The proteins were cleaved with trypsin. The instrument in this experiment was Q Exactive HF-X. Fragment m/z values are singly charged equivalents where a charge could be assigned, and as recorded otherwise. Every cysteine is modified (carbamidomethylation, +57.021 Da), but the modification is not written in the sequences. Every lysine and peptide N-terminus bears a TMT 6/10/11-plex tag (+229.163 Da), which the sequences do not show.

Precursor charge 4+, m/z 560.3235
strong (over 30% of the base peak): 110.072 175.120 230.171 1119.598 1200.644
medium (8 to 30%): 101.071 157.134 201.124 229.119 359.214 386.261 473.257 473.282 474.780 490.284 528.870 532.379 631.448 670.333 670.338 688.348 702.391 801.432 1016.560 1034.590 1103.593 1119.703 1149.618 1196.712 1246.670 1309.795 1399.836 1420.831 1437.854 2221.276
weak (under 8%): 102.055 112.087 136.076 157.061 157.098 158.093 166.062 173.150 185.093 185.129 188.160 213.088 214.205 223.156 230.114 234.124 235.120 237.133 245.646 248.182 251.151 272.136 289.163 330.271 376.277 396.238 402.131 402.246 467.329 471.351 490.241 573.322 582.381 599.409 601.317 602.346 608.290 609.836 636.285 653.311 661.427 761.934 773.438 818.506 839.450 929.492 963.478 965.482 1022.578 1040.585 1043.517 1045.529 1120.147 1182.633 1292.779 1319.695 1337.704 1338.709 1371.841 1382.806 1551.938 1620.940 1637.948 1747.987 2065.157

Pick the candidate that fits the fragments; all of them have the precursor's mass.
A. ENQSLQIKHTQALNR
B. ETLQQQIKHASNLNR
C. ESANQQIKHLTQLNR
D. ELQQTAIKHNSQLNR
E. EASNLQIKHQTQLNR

Answer: A
In terms of matched b and y ions, the counts are 17 for A, 4 for B, 4 for C, 4 for D and 4 for E.

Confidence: 0.99
Ions assigned:
* 175.120 = y1 +R
* 289.163 = y2 +N
* 402.246 = y3 +L
* 473.282 = y4 +A
* 702.391 = y6 +TQ
* 839.450 = y7 +H
* 1196.712 = y8 +K
* 1309.795 = y9 +I
* 1437.854 = y10 +Q
* 359.214 = b1 +E
* 473.257 = b2 +N
* 601.317 = b3 +Q
* 688.348 = b4 +S
* 801.432 = b5 +L
* 929.492 = b6 +Q
* 1399.836 = b8 +IK
* 1637.948 = b10 +HT
* 158.093 = y1-NH3
* 272.136 = y2-NH3
* 1292.779 = y9-NH3
* 1420.831 = y10-NH3
* 670.333 = b4-H2O
* 1382.806 = b8-NH3
* 1747.987 = b11-H2O
* 573.322 = a3
* 773.438 = a5
* 1371.841 = a8
* 599.409 = QIK internal
* 101.071 = immonium Q
* 102.055 = immonium E
* 110.072 = immonium H
* 112.087 = immonium R-NH3
* 230.171 = cleaved tag